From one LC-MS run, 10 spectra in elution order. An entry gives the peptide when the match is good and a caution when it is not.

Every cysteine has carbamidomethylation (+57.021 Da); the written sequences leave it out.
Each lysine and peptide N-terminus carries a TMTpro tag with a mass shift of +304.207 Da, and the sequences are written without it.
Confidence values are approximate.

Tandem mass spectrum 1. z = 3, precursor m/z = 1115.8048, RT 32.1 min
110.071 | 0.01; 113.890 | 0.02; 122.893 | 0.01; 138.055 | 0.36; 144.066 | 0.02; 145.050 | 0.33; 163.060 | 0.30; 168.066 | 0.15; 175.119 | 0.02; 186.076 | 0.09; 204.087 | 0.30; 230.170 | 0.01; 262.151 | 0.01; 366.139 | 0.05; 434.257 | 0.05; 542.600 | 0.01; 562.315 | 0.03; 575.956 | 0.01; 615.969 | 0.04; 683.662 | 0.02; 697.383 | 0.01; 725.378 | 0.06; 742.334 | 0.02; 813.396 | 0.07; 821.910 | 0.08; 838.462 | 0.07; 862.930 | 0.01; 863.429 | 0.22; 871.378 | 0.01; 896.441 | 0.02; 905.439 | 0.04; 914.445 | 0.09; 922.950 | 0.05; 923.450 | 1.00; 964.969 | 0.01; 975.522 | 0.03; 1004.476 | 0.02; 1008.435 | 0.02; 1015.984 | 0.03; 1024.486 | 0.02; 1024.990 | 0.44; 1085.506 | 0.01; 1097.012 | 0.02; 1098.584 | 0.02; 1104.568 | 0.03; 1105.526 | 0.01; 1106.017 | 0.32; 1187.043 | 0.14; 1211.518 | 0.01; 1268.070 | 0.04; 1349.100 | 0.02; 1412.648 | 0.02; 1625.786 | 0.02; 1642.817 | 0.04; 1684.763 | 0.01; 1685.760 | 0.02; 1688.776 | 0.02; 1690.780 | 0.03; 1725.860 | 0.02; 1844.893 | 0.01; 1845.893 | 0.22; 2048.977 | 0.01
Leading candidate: EQYIHEN[Glycan:HexNAc2Hex8]YSR (90%)
Labelled peaks:
mz,ion
110.071,H immonium
138.055,oxonium HexNAc fragment
144.066,oxonium HexNAc fragment
168.066,oxonium HexNAc-2H2O
175.119,y1
186.076,oxonium HexNAc-H2O
204.087,oxonium HexNAc
262.151,y2
366.139,oxonium HexHexNAc
434.257,b1
562.315,b2
615.969,Y1^3+
683.662,Y2^3+
697.383,a3
725.378,b3
821.910,Y0^2+
838.462,b4
923.450,Y1^2+
975.522,b5
1024.990,Y2^2+
1104.568,b6
1106.017,Y3^2+
1187.043,Y4^2+
1268.070,Y5^2+
1642.817,Y0
1845.893,Y1
2048.977,Y2

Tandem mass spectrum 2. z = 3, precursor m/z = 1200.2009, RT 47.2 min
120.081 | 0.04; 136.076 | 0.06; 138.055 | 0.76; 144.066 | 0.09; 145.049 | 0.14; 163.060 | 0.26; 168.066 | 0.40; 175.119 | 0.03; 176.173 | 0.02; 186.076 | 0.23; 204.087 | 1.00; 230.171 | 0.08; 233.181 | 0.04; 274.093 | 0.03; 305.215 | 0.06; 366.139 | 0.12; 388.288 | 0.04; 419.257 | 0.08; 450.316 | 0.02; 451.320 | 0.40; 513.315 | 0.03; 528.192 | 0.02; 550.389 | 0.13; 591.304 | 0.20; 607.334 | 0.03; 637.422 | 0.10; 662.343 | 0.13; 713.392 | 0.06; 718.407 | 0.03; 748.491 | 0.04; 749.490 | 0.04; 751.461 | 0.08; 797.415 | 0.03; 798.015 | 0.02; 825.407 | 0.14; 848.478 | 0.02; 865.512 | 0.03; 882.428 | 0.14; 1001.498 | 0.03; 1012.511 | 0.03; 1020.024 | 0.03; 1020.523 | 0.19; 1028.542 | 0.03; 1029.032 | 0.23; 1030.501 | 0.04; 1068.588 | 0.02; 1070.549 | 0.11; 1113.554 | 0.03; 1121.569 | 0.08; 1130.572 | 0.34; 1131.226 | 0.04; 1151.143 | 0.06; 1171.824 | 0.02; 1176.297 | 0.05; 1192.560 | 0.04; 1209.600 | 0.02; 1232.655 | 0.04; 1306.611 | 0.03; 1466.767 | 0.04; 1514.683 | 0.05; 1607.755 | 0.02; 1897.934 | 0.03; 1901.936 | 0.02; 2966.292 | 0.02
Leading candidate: NGDAYGFYN[Glycan:HexNAc2Hex7]NSVK picked at isotope +1 (90%)
Labelled peaks:
mz,ion
120.081,F immonium
136.076,Y immonium
138.055,oxonium HexNAc fragment
144.066,oxonium HexNAc fragment
168.066,oxonium HexNAc-2H2O
186.076,oxonium HexNAc-H2O
204.087,oxonium HexNAc
305.215,cleaved tag
366.139,oxonium HexHexNAc
419.257,b1
451.320,y1
528.192,oxonium Hex2HexNAc
550.389,y2
591.304,b3
637.422,y3
662.343,b4
751.461,y4
797.415,a5
825.407,b5
848.478,y5-NH3
865.512,y5
882.428,b6
1029.032,Y0^2+
1130.572,Y1^2+
1192.560,b8
1232.655,y8
1306.611,b9
1466.767,y10

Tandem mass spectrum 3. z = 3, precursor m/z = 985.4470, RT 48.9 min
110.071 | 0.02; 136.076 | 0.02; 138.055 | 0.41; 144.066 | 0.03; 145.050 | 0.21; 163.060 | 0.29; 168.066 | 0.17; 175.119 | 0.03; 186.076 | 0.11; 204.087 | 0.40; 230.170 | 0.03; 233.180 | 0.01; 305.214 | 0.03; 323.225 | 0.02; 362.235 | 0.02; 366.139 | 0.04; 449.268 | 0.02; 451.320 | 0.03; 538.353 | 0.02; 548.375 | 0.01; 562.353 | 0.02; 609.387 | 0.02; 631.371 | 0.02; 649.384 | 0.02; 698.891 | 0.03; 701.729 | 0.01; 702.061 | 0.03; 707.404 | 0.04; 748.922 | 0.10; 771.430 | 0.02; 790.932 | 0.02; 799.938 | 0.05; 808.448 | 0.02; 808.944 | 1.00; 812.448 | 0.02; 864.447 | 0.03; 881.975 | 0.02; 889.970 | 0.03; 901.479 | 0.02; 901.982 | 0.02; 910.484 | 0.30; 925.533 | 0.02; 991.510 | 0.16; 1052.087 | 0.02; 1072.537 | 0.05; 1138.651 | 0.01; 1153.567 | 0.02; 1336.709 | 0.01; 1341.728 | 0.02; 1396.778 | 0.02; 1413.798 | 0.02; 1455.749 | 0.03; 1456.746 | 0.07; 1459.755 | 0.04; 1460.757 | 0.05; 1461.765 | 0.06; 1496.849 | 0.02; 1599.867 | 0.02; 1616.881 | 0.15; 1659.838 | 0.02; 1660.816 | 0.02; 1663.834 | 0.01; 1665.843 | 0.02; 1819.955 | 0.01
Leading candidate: GSLSYLNVTR carrying about 1541 Da of N-glycan of unsettled composition (90%)
Labelled peaks:
mz,ion
136.076,Y immonium
138.055,oxonium HexNAc fragment
144.066,oxonium HexNAc fragment
168.066,oxonium HexNAc-2H2O
175.119,y1
186.076,oxonium HexNAc-H2O
204.087,oxonium HexNAc
305.214,cleaved tag
362.235,b1
366.139,oxonium HexHexNAc
449.268,b2
562.353,b3
631.371,b4-H2O
649.384,b4
707.404,Y0^2+
808.944,Y1^2+
812.448,b5
910.484,Y2^2+
925.533,b6
991.510,Y3^2+
1072.537,Y4^2+
1138.651,b8
1153.567,Y5^2+
1413.798,Y0
1616.881,Y1
1819.955,Y2

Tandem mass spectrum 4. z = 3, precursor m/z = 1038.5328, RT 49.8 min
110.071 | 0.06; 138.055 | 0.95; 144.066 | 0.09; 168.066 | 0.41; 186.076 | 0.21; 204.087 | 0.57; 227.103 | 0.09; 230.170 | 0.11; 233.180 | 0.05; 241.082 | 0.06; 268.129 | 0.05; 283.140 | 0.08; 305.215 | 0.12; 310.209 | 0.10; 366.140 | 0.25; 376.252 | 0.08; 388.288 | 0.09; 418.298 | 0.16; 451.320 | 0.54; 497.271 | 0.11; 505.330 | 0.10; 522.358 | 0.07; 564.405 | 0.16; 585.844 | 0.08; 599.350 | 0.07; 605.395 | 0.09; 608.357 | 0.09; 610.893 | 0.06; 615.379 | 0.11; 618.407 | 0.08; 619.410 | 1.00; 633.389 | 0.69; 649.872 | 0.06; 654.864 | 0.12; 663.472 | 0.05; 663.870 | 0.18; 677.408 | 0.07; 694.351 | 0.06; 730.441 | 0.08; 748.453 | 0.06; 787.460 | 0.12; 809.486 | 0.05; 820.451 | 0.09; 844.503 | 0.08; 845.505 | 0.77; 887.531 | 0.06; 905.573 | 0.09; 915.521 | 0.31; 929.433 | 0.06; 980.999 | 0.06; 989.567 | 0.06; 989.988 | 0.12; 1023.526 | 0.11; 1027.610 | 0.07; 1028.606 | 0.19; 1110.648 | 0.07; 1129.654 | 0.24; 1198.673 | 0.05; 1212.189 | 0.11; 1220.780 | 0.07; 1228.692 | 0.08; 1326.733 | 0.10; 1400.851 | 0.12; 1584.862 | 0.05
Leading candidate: AN[Glycan:HexNAc2Hex3]TTQPGIVEGGQVLK picked at isotope +1 (90%)
Labelled peaks:
mz,ion
138.055,oxonium HexNAc fragment
144.066,oxonium HexNAc fragment
168.066,oxonium HexNAc-2H2O
186.076,oxonium HexNAc-H2O
204.087,oxonium HexNAc
283.140,internal QPG
305.215,cleaved tag
366.140,oxonium HexHexNAc
376.252,b1
451.320,y1
564.405,y2
615.379,y9-NH3^2+
663.472,y3
820.451,b5
905.573,y6
1110.648,Y0^2+
1212.189,Y1^2+
1400.851,y11

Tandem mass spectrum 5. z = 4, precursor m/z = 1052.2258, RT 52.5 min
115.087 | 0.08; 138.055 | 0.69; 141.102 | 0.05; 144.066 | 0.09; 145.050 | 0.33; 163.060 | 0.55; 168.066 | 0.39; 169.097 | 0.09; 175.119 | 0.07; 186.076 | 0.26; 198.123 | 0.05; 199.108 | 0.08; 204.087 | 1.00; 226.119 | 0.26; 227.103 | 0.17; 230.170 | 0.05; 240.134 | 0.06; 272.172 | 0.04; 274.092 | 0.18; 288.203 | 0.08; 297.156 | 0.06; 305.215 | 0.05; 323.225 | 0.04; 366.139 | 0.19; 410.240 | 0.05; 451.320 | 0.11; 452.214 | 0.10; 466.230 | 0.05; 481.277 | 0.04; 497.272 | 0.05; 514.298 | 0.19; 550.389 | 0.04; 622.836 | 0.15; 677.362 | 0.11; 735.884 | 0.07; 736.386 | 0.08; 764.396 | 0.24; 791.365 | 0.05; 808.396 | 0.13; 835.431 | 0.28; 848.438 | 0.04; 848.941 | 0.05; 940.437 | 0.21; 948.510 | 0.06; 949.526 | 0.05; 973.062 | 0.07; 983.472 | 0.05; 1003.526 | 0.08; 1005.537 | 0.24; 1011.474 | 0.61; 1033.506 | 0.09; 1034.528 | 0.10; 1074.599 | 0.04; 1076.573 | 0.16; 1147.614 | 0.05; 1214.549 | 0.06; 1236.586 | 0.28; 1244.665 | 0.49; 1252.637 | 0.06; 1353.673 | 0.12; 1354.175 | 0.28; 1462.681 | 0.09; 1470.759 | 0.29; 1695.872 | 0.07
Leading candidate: unknown

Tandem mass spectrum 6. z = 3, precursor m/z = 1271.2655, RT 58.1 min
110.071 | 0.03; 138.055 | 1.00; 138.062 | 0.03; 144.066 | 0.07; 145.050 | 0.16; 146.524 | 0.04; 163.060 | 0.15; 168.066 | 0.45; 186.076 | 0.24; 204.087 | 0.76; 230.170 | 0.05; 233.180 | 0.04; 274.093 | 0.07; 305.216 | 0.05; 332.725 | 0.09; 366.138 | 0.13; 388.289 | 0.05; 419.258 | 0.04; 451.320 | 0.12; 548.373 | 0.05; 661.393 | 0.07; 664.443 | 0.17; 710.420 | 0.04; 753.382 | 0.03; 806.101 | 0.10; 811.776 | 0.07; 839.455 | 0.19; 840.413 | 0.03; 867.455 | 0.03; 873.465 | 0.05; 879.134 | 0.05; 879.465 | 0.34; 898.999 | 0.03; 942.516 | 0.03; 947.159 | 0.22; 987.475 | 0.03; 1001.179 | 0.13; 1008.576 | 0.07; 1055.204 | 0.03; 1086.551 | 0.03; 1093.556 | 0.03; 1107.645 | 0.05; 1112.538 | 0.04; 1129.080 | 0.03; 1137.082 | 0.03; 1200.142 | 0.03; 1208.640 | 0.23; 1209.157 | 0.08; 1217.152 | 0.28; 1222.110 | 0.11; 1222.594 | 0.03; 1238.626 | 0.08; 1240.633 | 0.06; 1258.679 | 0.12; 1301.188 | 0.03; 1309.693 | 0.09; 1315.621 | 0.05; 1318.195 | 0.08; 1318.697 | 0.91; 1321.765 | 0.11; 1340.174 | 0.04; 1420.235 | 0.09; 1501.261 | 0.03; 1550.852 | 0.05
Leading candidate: NMSFVNDLTVTQDGRK carrying about 1378 Da of N-glycan of unsettled composition (90%)
Labelled peaks:
mz,ion
138.055,oxonium HexNAc fragment
144.066,oxonium HexNAc fragment
168.066,oxonium HexNAc-2H2O
186.076,oxonium HexNAc-H2O
204.087,oxonium HexNAc
305.216,cleaved tag
332.725,y3^2+
366.138,oxonium HexHexNAc
419.258,b1
451.320,y1
661.393,y9^2+
664.443,y3
811.776,Y0^3+
879.465,Y1^3+
898.999,y13^2+
942.516,y14^2+
947.159,Y2^3+
1001.179,Y3^3+
1008.576,y6
1055.204,Y4^3+
1107.645,y7
1112.538,b7
1217.152,Y0^2+
1318.697,Y1^2+
1420.235,Y2^2+
1501.261,Y3^2+
1550.852,y11

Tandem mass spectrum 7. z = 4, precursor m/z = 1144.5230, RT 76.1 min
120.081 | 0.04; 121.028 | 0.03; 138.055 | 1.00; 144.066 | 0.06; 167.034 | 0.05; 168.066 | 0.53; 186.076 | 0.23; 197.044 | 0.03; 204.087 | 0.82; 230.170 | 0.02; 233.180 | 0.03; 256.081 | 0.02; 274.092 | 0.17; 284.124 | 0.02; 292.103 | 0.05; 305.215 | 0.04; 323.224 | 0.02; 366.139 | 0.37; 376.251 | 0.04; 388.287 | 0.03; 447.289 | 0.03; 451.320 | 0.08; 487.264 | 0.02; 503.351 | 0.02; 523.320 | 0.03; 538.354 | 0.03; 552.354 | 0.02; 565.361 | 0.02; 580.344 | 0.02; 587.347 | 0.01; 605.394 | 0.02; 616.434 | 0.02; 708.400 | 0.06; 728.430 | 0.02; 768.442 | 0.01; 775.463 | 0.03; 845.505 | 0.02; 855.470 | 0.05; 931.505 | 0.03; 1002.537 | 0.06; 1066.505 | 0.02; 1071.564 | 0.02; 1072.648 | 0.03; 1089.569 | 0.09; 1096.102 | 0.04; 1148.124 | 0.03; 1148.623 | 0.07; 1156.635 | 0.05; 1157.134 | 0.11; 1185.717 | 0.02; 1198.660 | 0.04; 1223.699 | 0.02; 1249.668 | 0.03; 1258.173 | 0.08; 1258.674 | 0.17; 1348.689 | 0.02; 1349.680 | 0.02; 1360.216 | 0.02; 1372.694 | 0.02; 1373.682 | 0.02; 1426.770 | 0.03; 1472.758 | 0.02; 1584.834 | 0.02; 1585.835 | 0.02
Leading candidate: AFGQFFSPGEVIYNK plus an N-glycan near 2263 Da; its composition is open (90%)
Labelled peaks:
mz,ion
120.081,F immonium
138.055,oxonium HexNAc fragment
144.066,oxonium HexNAc fragment
168.066,oxonium HexNAc-2H2O
186.076,oxonium HexNAc-H2O
204.087,oxonium HexNAc
274.092,oxonium NeuAc-H2O
284.124,internal PGE
292.103,oxonium NeuAc
305.215,cleaved tag
366.139,oxonium HexHexNAc
376.251,b1
451.320,y1
523.320,b2
565.361,y2
580.344,b3
708.400,b4
728.430,y3
855.470,b5
1002.537,b6
1071.564,b7-H2O
1089.569,b7
1156.635,Y0^2+
1157.134,Y0^2+ iso1
1223.699,y8
1258.173,Y1^2+
1258.674,Y1^2+ iso1
1372.694,b10
1584.834,b12
1585.835,b12 iso1

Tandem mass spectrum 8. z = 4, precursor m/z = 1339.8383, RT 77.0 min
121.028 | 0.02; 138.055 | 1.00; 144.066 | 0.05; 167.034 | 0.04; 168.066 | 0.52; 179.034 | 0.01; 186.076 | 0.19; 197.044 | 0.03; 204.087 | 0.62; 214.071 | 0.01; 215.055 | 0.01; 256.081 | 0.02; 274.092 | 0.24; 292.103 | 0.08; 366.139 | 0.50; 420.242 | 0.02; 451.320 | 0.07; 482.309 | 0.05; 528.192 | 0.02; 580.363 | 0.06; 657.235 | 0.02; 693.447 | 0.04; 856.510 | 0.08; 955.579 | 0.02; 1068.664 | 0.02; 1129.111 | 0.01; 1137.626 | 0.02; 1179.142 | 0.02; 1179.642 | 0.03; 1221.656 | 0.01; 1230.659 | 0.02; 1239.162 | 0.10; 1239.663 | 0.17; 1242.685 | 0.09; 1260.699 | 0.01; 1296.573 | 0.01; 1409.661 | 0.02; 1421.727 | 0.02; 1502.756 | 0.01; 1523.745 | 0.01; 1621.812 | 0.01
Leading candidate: DNATEEEILVYLEK plus an N-glycan near 3082 Da; its composition is open (90%)
Labelled peaks:
mz,ion
138.055,oxonium HexNAc fragment
144.066,oxonium HexNAc fragment
168.066,oxonium HexNAc-2H2O
186.076,oxonium HexNAc-H2O
204.087,oxonium HexNAc
274.092,oxonium NeuAc-H2O
292.103,oxonium NeuAc
366.139,oxonium HexHexNAc
420.242,b1
451.320,y1
528.192,oxonium Hex2HexNAc
580.363,y2
657.235,oxonium HexHexNAcNeuAc
693.447,y3
856.510,y4
955.579,y5
1068.664,y6
1137.626,Y0^2+
1239.162,Y1^2+
1239.663,Y1^2+ iso1
1421.727,Y3^2+
1502.756,Y4^2+

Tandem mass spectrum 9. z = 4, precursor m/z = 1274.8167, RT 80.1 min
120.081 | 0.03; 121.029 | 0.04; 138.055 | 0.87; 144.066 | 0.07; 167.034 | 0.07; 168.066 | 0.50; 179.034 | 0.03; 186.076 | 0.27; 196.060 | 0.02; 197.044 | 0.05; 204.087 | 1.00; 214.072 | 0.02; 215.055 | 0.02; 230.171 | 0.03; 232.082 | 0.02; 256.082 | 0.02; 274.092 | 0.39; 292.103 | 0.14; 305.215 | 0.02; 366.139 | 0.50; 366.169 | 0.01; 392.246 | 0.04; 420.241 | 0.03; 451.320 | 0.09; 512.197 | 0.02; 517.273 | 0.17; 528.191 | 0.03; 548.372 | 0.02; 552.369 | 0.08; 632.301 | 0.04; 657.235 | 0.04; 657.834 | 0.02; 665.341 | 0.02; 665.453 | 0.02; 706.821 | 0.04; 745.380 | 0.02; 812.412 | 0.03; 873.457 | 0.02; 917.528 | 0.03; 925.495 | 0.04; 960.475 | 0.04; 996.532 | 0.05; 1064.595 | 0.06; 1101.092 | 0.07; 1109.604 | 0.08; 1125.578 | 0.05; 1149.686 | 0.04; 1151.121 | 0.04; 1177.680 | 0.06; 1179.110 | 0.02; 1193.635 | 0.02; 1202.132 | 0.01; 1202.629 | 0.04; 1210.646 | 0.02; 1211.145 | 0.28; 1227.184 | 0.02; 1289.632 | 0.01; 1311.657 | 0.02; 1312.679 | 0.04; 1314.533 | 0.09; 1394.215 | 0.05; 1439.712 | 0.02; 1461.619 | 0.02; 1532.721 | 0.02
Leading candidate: DASSFLAEWQN[Glycan:HexNAc5Hex7Fuc1NeuAc2]ITK (90%)
Labelled peaks:
mz,ion
120.081,F immonium
138.055,oxonium HexNAc fragment
144.066,oxonium HexNAc fragment
168.066,oxonium HexNAc-2H2O
186.076,oxonium HexNAc-H2O
204.087,oxonium HexNAc
274.092,oxonium NeuAc-H2O
292.103,oxonium NeuAc
305.215,cleaved tag
366.139,oxonium HexHexNAc
392.246,a1
420.241,b1
451.320,y1
512.197,oxonium HexHexNAcFuc
528.191,oxonium Hex2HexNAc
552.369,y2
657.235,oxonium HexHexNAcNeuAc
665.341,b4
665.453,y3
812.412,b5
925.495,b6
996.532,b7
1109.604,Y0^2+
1125.578,b8
1211.145,Y1^2+
1311.657,b9
1312.679,Y2^2+
1439.712,b10

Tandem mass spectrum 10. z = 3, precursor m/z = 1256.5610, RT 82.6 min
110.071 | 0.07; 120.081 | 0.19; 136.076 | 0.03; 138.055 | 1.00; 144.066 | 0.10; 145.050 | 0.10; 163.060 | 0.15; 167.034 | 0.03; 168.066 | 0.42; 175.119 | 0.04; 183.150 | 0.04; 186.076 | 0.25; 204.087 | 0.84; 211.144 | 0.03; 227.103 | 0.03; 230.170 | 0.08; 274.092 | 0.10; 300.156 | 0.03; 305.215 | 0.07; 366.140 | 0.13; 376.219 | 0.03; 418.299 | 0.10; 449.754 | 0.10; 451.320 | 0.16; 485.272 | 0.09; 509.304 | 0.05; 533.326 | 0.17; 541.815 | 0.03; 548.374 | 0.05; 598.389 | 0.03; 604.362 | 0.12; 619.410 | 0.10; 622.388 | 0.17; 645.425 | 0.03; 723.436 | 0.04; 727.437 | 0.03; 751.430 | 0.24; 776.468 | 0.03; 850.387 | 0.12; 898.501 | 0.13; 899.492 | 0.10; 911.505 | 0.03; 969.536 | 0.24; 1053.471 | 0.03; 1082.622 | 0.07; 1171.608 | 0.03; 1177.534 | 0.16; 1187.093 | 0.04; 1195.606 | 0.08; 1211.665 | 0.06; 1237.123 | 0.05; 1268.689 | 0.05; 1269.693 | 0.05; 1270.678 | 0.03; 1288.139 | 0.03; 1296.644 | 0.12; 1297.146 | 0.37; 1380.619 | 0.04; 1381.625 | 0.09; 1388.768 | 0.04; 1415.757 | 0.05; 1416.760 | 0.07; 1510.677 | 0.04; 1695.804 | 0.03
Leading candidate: unknown

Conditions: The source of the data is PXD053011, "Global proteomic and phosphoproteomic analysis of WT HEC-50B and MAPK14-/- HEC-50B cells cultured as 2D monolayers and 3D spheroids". Sample organism: Homo sapiens. Experimental condition: strain: HEC-50B; material: cells; time: 12 days culture; extract: phosphopeptides (Fe-NTA enrichment); mixed conditions: wild type and MAPK14 knockout, 2D monolayer and 3D spheroid; fraction: 2. Cleaved with trypsin. Fragment spectra were generated by HCD and measured on Orbitrap Exploris 480.